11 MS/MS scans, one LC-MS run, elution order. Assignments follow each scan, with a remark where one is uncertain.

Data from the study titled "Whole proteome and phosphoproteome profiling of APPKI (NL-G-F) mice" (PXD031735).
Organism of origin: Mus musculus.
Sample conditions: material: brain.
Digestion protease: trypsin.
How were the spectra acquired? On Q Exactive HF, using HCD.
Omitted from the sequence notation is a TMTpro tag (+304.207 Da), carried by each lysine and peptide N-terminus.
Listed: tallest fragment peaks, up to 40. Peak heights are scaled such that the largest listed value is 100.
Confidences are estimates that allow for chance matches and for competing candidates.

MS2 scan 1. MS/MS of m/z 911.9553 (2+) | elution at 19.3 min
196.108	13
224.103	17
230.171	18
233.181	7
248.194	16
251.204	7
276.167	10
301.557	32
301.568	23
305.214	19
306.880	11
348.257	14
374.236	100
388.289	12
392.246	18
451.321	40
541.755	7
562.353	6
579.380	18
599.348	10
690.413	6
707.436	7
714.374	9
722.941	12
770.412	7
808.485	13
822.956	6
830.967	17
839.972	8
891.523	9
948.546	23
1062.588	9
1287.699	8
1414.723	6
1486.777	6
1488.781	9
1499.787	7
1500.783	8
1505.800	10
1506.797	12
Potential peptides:
* S(+79.97)PQNGM(+15.99)TQQK [0.99]
Cleavages seen: 4 of 9; Residues whose order the peaks leave open: S1-M6
Peaks accounted for:
y1	451.321
y2	579.380
y3	707.436
y4	808.485
y2-NH3	562.353
y3-NH3	690.413
y5-CH4SO	891.523
y6-CH4SO	948.546
y7-CH4SO	1062.588
y9-CH4SO	1287.699
b3-H3PO4	599.348
b5-H3PO4	770.412
cleaved tag	305.214

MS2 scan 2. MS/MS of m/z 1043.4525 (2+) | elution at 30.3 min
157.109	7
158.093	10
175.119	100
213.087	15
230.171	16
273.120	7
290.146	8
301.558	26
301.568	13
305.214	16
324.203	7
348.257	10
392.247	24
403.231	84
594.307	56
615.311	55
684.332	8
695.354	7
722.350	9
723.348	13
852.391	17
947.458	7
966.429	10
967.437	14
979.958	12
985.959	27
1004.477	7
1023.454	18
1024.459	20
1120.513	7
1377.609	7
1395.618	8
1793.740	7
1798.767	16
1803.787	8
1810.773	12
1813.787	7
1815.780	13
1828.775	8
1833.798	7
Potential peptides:
* SSDEENGPPSS(+79.97)PDLDR [0.98]
Cleavages seen: 11 of 15; Residues whose order the peaks leave open: S2-D3, P9-S11, P12-D13
Peaks accounted for:
y1	175.119
y2	290.146
y3	403.231
y5	615.311
b1	392.247
b3	594.307
b4	723.348
b5	852.391
b6	966.429
b7	1023.454
b8	1120.513
y1-H2O	157.109
y1-NH3	158.093
y2-NH3	273.120
y6-H3PO4	684.332
a4	695.354
PD internal	213.087
cleaved tag	305.214
b7 isotope	1024.459

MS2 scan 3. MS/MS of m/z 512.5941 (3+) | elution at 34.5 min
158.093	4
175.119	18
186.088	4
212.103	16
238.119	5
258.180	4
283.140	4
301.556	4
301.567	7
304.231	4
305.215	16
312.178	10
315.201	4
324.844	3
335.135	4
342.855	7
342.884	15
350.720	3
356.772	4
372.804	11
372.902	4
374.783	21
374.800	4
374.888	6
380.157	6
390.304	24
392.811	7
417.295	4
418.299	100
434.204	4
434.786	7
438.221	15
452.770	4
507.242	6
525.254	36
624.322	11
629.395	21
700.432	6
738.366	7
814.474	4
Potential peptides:
* IPNANVSGS(+79.97)HR [0.90]
* IPNANVS(+79.97)GSHR [0.05]
Cleavages seen: 6 of 10; Residues whose order the peaks leave open: P2-N3, V6-S9
Peaks accounted for for the leading candidate:
y1	175.119
y2	312.178
b1	418.299
b3	629.395
b4	700.432
b5	814.474
y1-NH3	158.093
y4-H3PO4	438.221
y5-H3PO4	525.254
y6-H3PO4	624.322
y7-H3PO4	738.366
a1	390.304
NA internal	186.088
PN internal	212.103
PNA internal	283.140
cleaved tag	305.215

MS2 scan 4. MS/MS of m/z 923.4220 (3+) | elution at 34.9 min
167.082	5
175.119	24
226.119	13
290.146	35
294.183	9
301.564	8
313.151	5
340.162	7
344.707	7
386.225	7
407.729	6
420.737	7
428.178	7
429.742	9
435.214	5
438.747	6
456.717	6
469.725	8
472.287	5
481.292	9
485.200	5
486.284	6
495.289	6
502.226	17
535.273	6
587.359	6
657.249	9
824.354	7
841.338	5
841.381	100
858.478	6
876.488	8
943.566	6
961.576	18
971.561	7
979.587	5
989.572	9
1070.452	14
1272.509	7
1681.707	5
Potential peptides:
* RGS(+79.97)TTSIPSPQSDGGDPNQPDDR [0.85]
Cleavages seen: 7 of 22; Residues whose order the peaks leave open: R1-I7, P8-Q11, S12-D13, G14-D16, P17-Q19, P20-D21
Peaks accounted for:
y1	175.119
y2	290.146
y4	502.226
y7	841.381
y10	1070.452
y12	1272.509
y16	1681.707
y4-NH3	485.200
y7-NH3	824.354
b3-H3PO4	587.359
b3-H3PO4++	294.183
b4-H3PO4++	344.707
b5-H2O++	435.214
b6-H3PO4	876.488
b6-H3PO4++	438.747
b7-H3PO4	989.572
b7-H3PO4++	495.289
b7-H2O++	535.273
PQ internal	226.119
SPQ internal	313.151
PNQ internal	340.162
PQSD internal	428.178

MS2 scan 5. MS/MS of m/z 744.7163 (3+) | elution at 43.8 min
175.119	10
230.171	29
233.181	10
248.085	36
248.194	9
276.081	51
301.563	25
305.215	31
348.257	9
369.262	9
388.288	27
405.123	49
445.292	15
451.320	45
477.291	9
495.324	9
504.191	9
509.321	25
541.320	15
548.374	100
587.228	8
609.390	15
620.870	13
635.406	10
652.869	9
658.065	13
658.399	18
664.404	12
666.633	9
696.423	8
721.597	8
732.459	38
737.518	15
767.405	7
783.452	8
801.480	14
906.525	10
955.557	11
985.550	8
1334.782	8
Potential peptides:
* KM(+15.99)S(+79.97)QPGS(+79.97)PSPK [0.99]
Cleavages seen: 5 of 10; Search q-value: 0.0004; Residues whose order the peaks leave open: M2-S7
Peaks accounted for:
y1	451.320
y2	548.374
y3	635.406
y4	732.459
b1	737.518
b1++	369.262
y5-H3PO4	801.480
y7-H3PO4	955.557
b3-H3PO4++	477.291
b4-H3PO4++	541.320
cleaved tag	305.215

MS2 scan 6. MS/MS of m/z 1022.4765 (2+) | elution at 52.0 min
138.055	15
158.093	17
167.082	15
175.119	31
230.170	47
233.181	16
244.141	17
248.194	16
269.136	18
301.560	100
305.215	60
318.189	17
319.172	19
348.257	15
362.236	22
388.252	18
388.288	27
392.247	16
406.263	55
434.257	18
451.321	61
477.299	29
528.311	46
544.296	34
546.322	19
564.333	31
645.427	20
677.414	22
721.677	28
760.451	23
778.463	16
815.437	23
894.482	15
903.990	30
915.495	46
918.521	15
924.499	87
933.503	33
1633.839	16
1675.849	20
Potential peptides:
* TASLTSAAS(+79.97)IDGSRS(+79.97)R [0.45]
* TASLTS(+79.97)AASIDGSRS(+79.97)R [0.30]
* TASLTSAAS(+79.97)IDGS(+79.97)RSR [0.15]
* TASLTS(+79.97)AASIDGS(+79.97)RSR [0.10]
Peaks accounted for for the leading candidate:
y1	175.119
b1	406.263
b2	477.299
b3	564.333
b4	677.414
b5	778.463
y1-NH3	158.093
y2-H3PO4	244.141
y5-H3PO4	544.296
b3-H2O	546.322
b5-H2O	760.451
b7-H2O	918.521
cleaved tag	305.215

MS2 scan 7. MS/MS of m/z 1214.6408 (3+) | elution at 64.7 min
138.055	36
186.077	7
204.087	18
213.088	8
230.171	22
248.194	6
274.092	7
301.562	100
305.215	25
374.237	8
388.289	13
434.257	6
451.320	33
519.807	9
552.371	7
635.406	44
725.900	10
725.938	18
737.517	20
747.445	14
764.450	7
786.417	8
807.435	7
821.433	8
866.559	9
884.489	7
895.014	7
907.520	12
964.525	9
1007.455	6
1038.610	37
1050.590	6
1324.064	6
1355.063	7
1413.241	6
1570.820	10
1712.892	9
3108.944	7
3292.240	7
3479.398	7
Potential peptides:
* KEGDGSATTDAAPATS(+79.97)PKAEEPSK [0.80]
* KEGDGSATTDAAPAT(+79.97)SPKAEEPSK [0.10]
Peaks accounted for for the leading candidate:
y1	451.320
y3	635.406
y4	764.450
y6	964.525
y8++	747.445
b1	737.517
b2	866.559
b4	1038.610
b4++	519.807
b10	1570.820
b11++	821.433
b12	1712.892
cleaved tag	305.215

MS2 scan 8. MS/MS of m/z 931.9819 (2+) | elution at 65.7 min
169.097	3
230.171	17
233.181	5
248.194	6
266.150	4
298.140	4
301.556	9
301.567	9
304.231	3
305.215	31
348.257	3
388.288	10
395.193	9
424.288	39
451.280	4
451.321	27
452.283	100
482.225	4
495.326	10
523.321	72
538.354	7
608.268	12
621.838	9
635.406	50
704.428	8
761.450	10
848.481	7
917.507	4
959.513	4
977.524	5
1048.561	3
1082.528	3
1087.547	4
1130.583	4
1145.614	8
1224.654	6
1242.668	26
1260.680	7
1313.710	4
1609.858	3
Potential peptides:
* FAPPAESGS(+79.97)PSK [0.98]
Cleavages seen: 6 of 11; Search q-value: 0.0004; Residues whose order the peaks leave open: P3-E6, S7-S9
Peaks accounted for:
y1	451.321
y2	538.354
y3	635.406
b1	452.283
b2	523.321
b6	917.507
y4-H3PO4	704.428
y5-H3PO4	761.450
y6-H3PO4	848.481
y7-H3PO4	977.524
y8-H3PO4	1048.561
y9-H3PO4	1145.614
y10-H3PO4	1242.668
y10-H3PO4++	621.838
y11-H3PO4	1313.710
b9-H3PO4	1130.583
a1	424.288
a2	495.326
AP internal	169.097
APP internal	266.150
PAE internal	298.140
PPAE internal	395.193
PPAES internal	482.225
cleaved tag	305.215

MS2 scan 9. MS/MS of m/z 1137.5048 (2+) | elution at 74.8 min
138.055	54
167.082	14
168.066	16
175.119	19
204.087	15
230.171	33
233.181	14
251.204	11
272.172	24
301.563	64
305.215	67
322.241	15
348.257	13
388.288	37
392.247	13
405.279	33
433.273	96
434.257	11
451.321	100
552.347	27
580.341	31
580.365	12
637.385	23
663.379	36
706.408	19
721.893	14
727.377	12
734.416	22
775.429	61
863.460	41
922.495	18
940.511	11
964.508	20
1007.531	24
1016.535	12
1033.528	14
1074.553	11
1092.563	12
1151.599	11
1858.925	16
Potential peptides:
* QFM(+15.99)AET(+79.97)QFSS(+79.97)GEK [0.90]
* QFM(+15.99)AET(+79.97)QFS(+79.97)SGEK [0.05]
Cleavages seen: 6 of 12; Residues whose order the peaks leave open: A4-S10
Peaks accounted for for the leading candidate:
y1	451.321
y2	580.365
y3	637.385
b1	433.273
b2	580.341
b3	727.377
y4-H3PO4	706.408
y6-H3PO4	940.511
b3-CH4SO	663.379
b4-CH4SO	734.416
b5-CH4SO	863.460
a1	405.279
a2	552.347
cleaved tag	305.215

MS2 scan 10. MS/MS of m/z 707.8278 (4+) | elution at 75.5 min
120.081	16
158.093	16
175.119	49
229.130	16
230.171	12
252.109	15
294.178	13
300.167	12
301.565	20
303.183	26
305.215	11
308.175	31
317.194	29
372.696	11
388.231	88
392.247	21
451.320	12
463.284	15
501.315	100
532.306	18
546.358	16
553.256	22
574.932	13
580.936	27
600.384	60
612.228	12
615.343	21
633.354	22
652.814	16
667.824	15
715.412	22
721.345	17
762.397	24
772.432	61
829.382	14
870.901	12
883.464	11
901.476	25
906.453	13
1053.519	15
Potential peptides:
* SAS(+79.97)TESGFHNHTDTAEGDVLAAAR [0.85]
* SAST(+79.97)ESGFHNHTDTAEGDVLAAAR [0.10]
* SASTES(+79.97)GFHNHTDTAEGDVLAAAR [0.05]
Cleavages seen: 10 of 23; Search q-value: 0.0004; Residues whose order the peaks leave open: S3-A15
Peaks accounted for for the leading candidate:
y1	175.119
y3	317.194
y4	388.231
y5	501.315
y6	600.384
y7	715.412
y8	772.432
y9	901.476
b1	392.247
b2	463.284
y1-NH3	158.093
y2-NH3	229.130
y3-NH3	300.167
y9-H2O	883.464
b3-H3PO4	532.306
b4-H3PO4	633.354
b5-H3PO4	762.397
b7-H3PO4	906.453
b8-H3PO4	1053.519
b10-H3PO4++	652.814
b11-H3PO4++	721.345
b13-H3PO4++	829.382
HN internal	252.109
imm F	120.081
cleaved tag	305.215

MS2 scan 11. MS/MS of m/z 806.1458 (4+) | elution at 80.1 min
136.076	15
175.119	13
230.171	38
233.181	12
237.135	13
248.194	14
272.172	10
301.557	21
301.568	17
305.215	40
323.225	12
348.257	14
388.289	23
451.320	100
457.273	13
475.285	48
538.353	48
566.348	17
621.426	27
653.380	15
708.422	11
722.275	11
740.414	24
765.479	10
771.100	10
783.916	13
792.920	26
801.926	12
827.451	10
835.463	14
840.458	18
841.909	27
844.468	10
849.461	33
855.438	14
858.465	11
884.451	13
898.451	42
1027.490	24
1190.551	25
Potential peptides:
* TS(+79.97)PTSGEGTRPGGIIHVYGDDSSDK [0.60]
* T(+79.97)SPTSGEGTRPGGIIHVYGDDSSDK [0.20]
Peaks accounted for for the leading candidate:
y1	451.320
y2	566.348
y3	653.380
y4	740.414
y5	855.438
y7	1027.490
y8	1190.551
b14++	841.909
b15++	898.451
b2-H3PO4	475.285
b14-H3PO4++	792.920
b15-H3PO4++	849.461
HV internal	237.135
imm Y	136.076
cleaved tag	305.215